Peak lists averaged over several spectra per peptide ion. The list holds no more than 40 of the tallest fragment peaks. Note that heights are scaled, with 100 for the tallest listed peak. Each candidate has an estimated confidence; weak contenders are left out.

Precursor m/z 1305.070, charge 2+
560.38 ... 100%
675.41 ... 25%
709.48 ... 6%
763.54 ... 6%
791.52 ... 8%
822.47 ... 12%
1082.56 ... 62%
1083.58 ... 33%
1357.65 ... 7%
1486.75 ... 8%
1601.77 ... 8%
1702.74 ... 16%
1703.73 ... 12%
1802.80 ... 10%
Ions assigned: 560.38: y5+; 675.41: y6+; 709.48: b6+; 791.52: b7-NH3+; 822.47: y7+; 1082.56: y9+; 1083.58: y9+ M+1; 1357.65: y11+; 1486.75: y12+; 1601.77: y13+; 1702.74: y14+; 1703.73: y14+ M+1
Proposed sequence: YFVQNGVVTDEC[Carbamidomethyl]DPYFDPVGC[Carbamidomethyl]K, 0.90
Modifications: carbamidomethylation on C12 and carbamidomethylation on C21; Chemical formula: C116H165N27O38S2; Theoretical neutral mass: 2608.1250 Da; Bonds covered: 9 of 21

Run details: Sample origin: Zea mays. The spectra were recorded with HCD fragmentation. Fragment masses are of low resolution, good to about 0.5 m/z.